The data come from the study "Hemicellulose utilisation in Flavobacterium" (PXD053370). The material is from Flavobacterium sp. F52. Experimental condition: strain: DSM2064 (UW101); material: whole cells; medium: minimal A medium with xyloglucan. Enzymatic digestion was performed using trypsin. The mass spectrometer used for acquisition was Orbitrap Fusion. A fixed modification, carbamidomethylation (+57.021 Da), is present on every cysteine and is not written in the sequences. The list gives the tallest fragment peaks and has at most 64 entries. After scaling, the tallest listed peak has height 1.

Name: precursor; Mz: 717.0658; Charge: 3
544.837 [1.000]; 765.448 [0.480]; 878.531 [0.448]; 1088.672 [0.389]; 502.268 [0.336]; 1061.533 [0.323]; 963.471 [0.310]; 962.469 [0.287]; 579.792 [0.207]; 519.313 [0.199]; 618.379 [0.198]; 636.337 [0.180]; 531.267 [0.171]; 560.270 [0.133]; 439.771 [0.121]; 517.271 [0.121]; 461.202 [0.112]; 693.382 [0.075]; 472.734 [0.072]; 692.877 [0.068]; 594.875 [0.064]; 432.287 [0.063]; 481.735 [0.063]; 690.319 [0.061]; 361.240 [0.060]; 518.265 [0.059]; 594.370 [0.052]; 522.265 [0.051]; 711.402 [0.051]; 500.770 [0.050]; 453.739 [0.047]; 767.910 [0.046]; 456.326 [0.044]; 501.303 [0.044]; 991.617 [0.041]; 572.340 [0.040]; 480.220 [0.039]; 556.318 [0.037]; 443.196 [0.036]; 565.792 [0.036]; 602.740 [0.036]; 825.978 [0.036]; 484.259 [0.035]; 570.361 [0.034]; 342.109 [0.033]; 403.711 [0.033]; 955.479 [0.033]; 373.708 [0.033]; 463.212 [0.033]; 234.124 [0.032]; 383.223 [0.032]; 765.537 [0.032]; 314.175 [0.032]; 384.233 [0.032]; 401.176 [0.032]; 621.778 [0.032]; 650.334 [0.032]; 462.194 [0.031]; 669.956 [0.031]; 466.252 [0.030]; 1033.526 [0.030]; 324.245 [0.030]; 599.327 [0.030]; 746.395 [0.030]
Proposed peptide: KELMPFTDVPILFVSALTK
Est. probability: 99%
Close rivals: none
Modified residues: none | Molecular formula: C102H165N21O27S | Cleavages seen: 12 of 18 | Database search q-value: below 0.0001 | Protein match: GTPase Der (der, A0A444W144) | Order not fixed by the main ion series: K1-M4, T7-D8, L17-K19
Peaks accounted for:
544.837 [1.000] (y10 2+); 765.448 [0.480] (y7); 878.531 [0.448] (y8); 1088.672 [0.389] (y10); 502.268 [0.336] (b4); 1061.533 [0.323] (b9); 963.471 [0.310] (b8 isotope); 962.469 [0.287] (b8); 579.792 [0.207] (b10 2+); 519.313 [0.199] (y5); 618.379 [0.198] (y6); 636.337 [0.180] (b11 2+); 531.267 [0.171] (b9 2+); 560.270 [0.133] (int(PFTDV)); 439.771 [0.121] (y8 2+); 517.271 [0.121] (n/a); 461.202 [0.112] (int(PFTD)); 693.382 [0.075] (b12 2+ isotope); 472.734 [0.072] (b8-H2O 2+); 692.877 [0.068] (b12 2+); 594.875 [0.064] (y11 2+ isotope); 432.287 [0.063] (y4); 481.735 [0.063] (b8 2+); 690.319 [0.061] (n/a); 361.240 [0.060] (y3); 518.265 [0.059] (n/a); 594.370 [0.052] (y11 2+); 522.265 [0.051] (b9-H2O 2+); 711.402 [0.051] (p-NH3 3+); 500.770 [0.050] (n/a); 453.739 [0.047] (n/a); 767.910 [0.046] (n/a); 456.326 [0.044] (n/a); 501.303 [0.044] (y5-H2O); 991.617 [0.041] (y9); 572.340 [0.040] (n/a); 480.220 [0.039] (n/a); 556.318 [0.037] (n/a); 443.196 [0.036] (n/a); 565.792 [0.036] (n/a); 602.740 [0.036] (n/a); 825.978 [0.036] (n/a); 484.259 [0.035] (b4-H2O); 570.361 [0.034] (int(PILFV)); 342.109 [0.033] (n/a); 403.711 [0.033] (n/a); 955.479 [0.033] (n/a); 373.708 [0.033] (n/a); 463.212 [0.033] (n/a); 234.124 [0.032] (n/a); 383.223 [0.032] (y7 2+); 765.537 [0.032] (n/a); 314.175 [0.032] (n/a); 384.233 [0.032] (n/a); 401.176 [0.032] (n/a); 621.778 [0.032] (n/a); 650.334 [0.032] (n/a); 462.194 [0.031] (n/a); 669.956 [0.031] (n/a); 466.252 [0.030] (n/a); 1033.526 [0.030] (n/a); 324.245 [0.030] (n/a); 599.327 [0.030] (b5); 746.395 [0.030] (b6)